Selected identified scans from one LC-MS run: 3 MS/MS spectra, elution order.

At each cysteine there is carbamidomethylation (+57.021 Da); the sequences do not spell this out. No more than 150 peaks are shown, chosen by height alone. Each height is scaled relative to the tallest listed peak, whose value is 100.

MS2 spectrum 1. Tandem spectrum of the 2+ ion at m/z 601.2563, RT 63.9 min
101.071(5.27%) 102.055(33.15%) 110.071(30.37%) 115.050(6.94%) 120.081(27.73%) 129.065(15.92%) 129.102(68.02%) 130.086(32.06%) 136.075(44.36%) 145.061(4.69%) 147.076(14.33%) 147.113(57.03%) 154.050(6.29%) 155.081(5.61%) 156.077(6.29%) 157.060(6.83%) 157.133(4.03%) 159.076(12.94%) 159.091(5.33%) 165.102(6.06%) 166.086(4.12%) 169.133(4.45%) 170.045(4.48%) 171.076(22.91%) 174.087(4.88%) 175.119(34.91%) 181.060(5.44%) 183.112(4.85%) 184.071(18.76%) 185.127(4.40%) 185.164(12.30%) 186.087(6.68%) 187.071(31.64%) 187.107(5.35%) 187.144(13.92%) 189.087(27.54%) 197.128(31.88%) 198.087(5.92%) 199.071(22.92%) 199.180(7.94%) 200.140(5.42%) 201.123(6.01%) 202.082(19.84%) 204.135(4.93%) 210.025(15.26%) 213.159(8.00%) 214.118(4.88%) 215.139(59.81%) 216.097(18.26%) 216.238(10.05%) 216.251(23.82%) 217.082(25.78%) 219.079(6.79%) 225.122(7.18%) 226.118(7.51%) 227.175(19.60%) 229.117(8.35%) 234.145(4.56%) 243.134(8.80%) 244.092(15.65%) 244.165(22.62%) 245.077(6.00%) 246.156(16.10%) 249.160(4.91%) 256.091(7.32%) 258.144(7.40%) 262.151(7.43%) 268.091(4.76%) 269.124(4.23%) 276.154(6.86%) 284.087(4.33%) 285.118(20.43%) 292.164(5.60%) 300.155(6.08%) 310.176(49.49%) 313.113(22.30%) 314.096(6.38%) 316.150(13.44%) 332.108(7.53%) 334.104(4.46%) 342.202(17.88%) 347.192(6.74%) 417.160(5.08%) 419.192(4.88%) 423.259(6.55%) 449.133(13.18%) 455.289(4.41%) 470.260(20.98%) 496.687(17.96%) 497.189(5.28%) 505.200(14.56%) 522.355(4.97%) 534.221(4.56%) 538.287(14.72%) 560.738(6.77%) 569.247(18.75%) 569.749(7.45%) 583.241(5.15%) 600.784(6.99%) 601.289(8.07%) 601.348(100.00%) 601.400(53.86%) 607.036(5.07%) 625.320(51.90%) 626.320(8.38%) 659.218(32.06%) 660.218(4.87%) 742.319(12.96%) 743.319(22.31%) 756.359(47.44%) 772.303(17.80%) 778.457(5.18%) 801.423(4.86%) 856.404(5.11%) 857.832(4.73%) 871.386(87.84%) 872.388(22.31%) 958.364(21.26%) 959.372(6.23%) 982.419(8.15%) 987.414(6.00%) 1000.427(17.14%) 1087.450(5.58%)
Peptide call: GGSEDMSS[+27.9949]LYK
Match confidence: 85%
Explained peaks: 147.11 = y1 +K, 310.18 = y2 +Y, 423.26 = y3 +L, 538.29 = y4 +S[+27.9949], 625.32 = y5 +S, 756.36 = y6 +M, 871.39 = y7 +D, 1000.43 = y8 +E, 1087.45 = y9 +S, 115.05 = b2 +GG, 202.08 = b3 +S, 129.10 = y1-18, 130.09 = y1-17, 292.16 = y2-18, 982.42 = y8-18, 184.07 = b3-18, 313.11 = b4-18, 174.09 = a3, 314.10 = internal SED-18, 316.15 = internal SS[+27.9949]L, 332.11 = internal SED, 334.10 = internal DMS, 449.13 = internal DMSS[+27.9949], 102.06 = imm E, 136.08 = imm Y, 626.32 = y5 isotope, 872.39 = y7 isotope

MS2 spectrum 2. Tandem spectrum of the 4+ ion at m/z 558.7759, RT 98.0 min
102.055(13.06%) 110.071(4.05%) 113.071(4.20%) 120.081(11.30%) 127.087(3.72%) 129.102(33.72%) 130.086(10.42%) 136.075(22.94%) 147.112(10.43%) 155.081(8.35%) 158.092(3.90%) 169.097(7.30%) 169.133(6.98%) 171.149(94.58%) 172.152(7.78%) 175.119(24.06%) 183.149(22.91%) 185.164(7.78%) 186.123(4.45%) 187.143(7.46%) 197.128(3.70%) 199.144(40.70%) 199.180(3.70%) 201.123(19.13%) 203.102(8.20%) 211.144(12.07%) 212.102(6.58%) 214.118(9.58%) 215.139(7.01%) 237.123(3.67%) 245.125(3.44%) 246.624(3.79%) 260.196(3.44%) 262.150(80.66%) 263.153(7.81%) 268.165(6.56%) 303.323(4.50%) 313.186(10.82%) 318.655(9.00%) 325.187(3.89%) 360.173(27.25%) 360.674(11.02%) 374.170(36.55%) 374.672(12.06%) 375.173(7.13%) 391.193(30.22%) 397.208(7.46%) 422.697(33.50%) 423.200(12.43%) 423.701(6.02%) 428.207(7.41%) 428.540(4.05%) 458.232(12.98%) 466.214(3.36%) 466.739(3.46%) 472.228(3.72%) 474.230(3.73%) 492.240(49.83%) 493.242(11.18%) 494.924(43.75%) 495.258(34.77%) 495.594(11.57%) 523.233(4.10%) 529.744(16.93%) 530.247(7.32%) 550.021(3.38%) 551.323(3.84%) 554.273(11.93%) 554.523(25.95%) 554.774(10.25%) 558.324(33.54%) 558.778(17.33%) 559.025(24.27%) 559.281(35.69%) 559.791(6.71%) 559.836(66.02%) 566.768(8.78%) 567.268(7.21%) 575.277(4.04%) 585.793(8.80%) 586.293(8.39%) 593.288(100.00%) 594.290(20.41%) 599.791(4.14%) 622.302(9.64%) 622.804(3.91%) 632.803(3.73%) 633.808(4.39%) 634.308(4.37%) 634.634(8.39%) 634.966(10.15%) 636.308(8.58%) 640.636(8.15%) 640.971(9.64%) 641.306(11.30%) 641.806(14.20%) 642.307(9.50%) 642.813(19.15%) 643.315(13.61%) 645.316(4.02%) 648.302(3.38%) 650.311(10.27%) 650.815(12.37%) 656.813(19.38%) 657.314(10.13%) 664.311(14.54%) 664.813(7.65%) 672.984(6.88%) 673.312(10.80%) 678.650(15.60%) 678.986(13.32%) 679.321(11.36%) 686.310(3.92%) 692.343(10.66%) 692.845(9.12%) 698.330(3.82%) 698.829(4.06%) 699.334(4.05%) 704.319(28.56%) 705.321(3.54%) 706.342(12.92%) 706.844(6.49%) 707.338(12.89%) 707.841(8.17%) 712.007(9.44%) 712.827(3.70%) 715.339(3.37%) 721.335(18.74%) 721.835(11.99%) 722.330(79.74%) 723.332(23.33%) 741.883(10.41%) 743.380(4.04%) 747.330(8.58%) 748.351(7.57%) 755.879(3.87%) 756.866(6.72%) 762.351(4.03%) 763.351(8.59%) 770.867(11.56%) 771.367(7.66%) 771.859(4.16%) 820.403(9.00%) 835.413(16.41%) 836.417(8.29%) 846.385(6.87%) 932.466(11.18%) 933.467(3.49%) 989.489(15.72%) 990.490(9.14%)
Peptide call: VVNPLGEPVDGKGPIETTESR, carrying a calcium ion in place of two protons (+37.947 Da) at an undetermined site
Match confidence: 90%
Explained peaks: 175.12 = y1 +R, 262.15 = y2 +S, 391.19 = y3 +E, 492.24 = y4 +T, 246.62 = y4^2+, 593.29 = y5 +T, 722.33 = y6 +E, 835.41 = y7 +I, 932.47 = y8 +P, 466.74 = y8^2+, 989.49 = y9 +G, 645.32 = y12^2+ +DGK, 743.38 = y14^2+ +PV, 640.64 = y18^3+, 678.65 = y19^3+ +N, 199.14 = b2 +VV, 313.19 = b3 +N, 747.33 = b7, 622.30 = b12^2+, 650.82 = b13^2+ +G, 755.88 = b15^2+ +PI, 820.40 = b16^2+ +E, 158.09 = y1-17, 245.13 = y2-17, 374.17 = y3-17, 474.23 = y4-18, 575.28 = y5-18, 704.32 = y6-18, 636.31 = y12-18^2+, 846.39 = y16-18^2+, 641.81 = b13-18^2+, 171.15 = a2, 554.27 = p-18^4+, 554.52 = p-17^4+, 558.78 = p^4+, 127.09 = internal GP-28, 155.08 = internal GP, 169.13 = internal PV-28, 183.15 = internal PL-28, 186.12 = internal GK, 197.13 = internal PV, 203.10 = internal TT, 211.14 = internal PL, 212.10 = internal NP, 214.12 = internal VN, 268.17 = internal PLG, 325.19 = internal NPL, 397.21 = internal GPIE, 102.06 = imm E, 172.15 = a2 isotope, 263.15 = y2 isotope, 375.17 = y3-17 isotope, 493.24 = y4 isotope, 554.77 = p-17^4+ isotope, 559.03 = p^4+ isotope, 559.28 = p^4+ 2nd isotope, 594.29 = y5 isotope, 622.80 = b12^2+ isotope, 640.97 = y18^3+ isotope, 641.31 = y18^3+ 2nd isotope, 642.31 = b13-18^2+ isotope, 678.99 = y19^3+ isotope, 679.32 = y19^3+ 2nd isotope, 705.32 = y6-18 isotope, 723.33 = y6 isotope, 836.42 = y7 isotope, 933.47 = y8 isotope, 990.49 = y9 isotope

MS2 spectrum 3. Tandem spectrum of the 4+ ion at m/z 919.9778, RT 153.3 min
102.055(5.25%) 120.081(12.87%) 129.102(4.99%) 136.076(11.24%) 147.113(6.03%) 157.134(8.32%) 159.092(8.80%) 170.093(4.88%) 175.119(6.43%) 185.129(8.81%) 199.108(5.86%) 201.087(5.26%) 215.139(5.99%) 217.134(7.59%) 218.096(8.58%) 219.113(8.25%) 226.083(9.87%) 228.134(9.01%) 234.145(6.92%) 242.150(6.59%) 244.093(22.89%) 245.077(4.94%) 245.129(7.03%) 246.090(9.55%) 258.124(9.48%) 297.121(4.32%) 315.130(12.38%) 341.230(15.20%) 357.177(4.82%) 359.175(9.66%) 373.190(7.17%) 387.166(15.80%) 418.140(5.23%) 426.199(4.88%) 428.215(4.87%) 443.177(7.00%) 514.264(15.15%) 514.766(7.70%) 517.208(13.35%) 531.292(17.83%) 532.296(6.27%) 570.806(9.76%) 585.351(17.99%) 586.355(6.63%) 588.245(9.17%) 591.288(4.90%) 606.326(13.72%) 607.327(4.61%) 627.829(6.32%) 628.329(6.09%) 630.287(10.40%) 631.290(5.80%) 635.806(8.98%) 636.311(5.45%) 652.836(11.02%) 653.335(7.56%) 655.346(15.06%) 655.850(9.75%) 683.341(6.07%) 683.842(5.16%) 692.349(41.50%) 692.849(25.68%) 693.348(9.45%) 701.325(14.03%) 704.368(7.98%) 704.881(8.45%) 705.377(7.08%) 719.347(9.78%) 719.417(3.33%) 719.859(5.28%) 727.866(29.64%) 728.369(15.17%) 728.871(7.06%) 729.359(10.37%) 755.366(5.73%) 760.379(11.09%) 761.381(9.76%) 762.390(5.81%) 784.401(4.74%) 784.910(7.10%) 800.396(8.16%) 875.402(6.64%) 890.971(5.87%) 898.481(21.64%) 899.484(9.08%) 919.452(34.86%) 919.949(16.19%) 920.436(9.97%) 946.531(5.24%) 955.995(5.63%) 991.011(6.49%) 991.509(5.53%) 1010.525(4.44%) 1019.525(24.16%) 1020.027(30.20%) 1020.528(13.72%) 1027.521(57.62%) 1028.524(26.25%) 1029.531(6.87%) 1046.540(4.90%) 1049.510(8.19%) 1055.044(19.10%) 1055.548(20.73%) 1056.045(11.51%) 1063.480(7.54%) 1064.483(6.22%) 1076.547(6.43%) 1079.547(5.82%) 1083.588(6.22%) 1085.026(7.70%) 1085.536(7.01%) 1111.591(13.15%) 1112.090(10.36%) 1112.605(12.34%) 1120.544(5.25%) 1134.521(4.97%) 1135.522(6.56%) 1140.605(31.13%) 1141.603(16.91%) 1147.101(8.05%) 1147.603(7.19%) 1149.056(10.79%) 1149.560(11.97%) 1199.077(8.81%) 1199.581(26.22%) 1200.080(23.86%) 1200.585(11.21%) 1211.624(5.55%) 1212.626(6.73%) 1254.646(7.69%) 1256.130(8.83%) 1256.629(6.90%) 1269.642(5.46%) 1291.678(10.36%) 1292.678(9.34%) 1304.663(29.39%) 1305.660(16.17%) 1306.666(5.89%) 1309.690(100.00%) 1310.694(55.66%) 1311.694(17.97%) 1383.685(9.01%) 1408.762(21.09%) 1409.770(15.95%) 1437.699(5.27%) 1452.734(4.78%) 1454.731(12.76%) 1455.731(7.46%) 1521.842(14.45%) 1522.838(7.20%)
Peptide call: AIRPFPTN[+0.9840]EINEALAGSECVIVPEHNIIGWLSK selected as M+1
Match confidence: 90%
Explained peaks: 147.11 = y1 +K, 234.15 = y2 +S, 991.01 = y17^2+, 1019.53 = y18^2+ +G, 1055.04 = y19^2+ +A, 1111.59 = y20^2+ +L, 1147.10 = y21^2+ +A, 1211.62 = y22^2+ +E, 185.13 = b2 +AI, 341.23 = b3 +R, 585.35 = b5 +PF, 898.48 = b8 +PTN[+0.9840], 1027.52 = b9 +E, 514.26 = b9^2+, 1140.61 = b10 +I, 570.81 = b10^2+, 1254.65 = b11 +N, 627.83 = b11^2+, 1383.69 = b12 +E, 692.35 = b12^2+, 1454.73 = b13 +A, 727.87 = b13^2+, 129.10 = y1-18, 1010.53 = y18-18^2+, 1046.54 = y19-17^2+, 683.34 = b12-18^2+, 1437.70 = b13-17, 719.35 = b13-17^2+, 157.13 = a2, 1112.61 = a10, 242.15 = internal LAG, 297.12 = internal NEA-18, 315.13 = internal NEA, 357.18 = internal EIN, 373.19 = internal CVI, 428.22 = internal INEA, 443.18 = internal PTN[+0.9840]E, 591.29 = internal PEHNI, 704.37 = internal PEHNII, 102.06 = imm E, 120.08 = imm F, 159.09 = imm W, 514.77 = b9^2+ isotope, 586.36 = b5 isotope, 628.33 = b11^2+ isotope, 683.84 = b12-18^2+ isotope, 692.85 = b12^2+ isotope, 693.35 = b12^2+ 2nd isotope, 705.38 = internal PEHNII isotope, 728.37 = b13^2+ isotope, 728.87 = b13^2+ 2nd isotope, 899.48 = b8 isotope, 991.51 = y17^2+ isotope, 1020.03 = y18^2+ isotope, 1020.53 = y18^2+ 2nd isotope, 1028.52 = b9 isotope, 1029.53 = b9 2nd isotope, 1055.55 = y19^2+ isotope, 1056.05 = y19^2+ 2nd isotope, 1112.09 = y20^2+ isotope, 1141.60 = b10 isotope, 1147.60 = y21^2+ isotope, 1455.73 = b13 isotope

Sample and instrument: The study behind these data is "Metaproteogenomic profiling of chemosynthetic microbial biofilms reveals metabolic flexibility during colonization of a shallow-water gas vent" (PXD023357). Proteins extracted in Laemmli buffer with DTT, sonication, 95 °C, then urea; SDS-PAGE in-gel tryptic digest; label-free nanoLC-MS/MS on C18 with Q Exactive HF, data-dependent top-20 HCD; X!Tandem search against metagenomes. Sample details: organism: microbial mat metagenome (Epsilon- and Gammaproteobacteria); material: filamentous microbial biofilm; setting: shallow-water marine gas vent, about 3 m depth; extract: total protein, Laemmli buffer and urea, in-gel trypsin digest; method: label-free nanoLC-MS/MS, C18, Q Exactive HF, data-dependent acquisition. Digest: trypsin.